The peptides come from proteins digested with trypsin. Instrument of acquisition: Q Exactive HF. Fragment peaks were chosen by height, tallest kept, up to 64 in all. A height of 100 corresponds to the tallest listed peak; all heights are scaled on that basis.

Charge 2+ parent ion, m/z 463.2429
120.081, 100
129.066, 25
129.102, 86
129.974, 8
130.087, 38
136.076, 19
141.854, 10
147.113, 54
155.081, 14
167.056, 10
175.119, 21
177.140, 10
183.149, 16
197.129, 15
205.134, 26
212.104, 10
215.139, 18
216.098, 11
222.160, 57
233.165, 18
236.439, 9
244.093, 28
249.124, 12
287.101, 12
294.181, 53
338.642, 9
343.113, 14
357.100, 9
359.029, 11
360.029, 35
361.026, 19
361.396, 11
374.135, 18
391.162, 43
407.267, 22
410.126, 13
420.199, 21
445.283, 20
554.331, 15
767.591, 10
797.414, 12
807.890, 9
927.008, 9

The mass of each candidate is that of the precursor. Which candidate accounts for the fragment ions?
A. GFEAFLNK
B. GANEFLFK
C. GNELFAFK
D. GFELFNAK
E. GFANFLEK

Best fit: B
How many b and y ions does each candidate match? 1 for A, 6 for B, 2 for C, 1 for D and 1 for E.

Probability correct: 85%
Alternative assignments: GANEFIFK (15%)
Marked peaks, assuming the first: 120.081: imm F, 129.102: y1-H2O, 147.113: y1, 294.181: y2, 391.162: int(NEF), 130.087: y1-NH3, 129.066: b2, 407.267: y3, 554.331: y4, 797.414: y6